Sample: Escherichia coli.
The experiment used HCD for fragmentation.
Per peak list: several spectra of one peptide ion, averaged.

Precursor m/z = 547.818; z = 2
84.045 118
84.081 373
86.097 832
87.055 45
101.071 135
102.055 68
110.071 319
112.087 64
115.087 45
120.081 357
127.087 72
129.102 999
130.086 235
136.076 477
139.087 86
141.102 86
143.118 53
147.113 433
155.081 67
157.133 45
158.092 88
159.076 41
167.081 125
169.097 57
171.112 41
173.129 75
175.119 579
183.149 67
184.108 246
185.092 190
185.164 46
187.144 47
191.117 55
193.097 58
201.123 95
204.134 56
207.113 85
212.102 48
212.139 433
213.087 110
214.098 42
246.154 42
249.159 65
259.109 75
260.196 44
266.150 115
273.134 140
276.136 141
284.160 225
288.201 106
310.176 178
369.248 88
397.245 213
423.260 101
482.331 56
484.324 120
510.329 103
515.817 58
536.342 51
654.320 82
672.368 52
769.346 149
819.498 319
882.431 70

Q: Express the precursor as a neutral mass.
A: In daltons, 1093.621, from (m/z − 1.00728) × 2.

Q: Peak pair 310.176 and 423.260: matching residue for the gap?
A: The match is leucine or isoleucine (L/I): gap 113.084, residue mass 113.084.

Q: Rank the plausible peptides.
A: M[Oxidation]KPSVILYK
Confidence in the match: confident, 99%
Next best: none found

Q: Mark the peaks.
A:
y1 147.113
y2 310.176
y3 423.260
y4 536.342
y7 819.498
b2 276.136
b6 672.368
y1-H2O 129.102
y1-NH3 130.086
b2-CH4SO 212.139
b2-NH3 259.109
precursor-CH4SO(2+) 515.817
int(PSV-H2O) 266.150
int(PSV) 284.160
int(PSVI) 397.245
int(PSVIL) 510.329
imm K-NH3 84.081
imm L/I 86.097
imm Y 136.076

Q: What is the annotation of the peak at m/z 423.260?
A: Identity of m/z 423.260: y3 - the last 3 residues (LYK), charge 1+.

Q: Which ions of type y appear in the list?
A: y1, y2, y3, y4 and y7.

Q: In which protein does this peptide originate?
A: Glyoxylate/hydroxypyruvate reductase B (ghrB, P37666), residues 1 to 9.

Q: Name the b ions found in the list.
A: b2 and b6.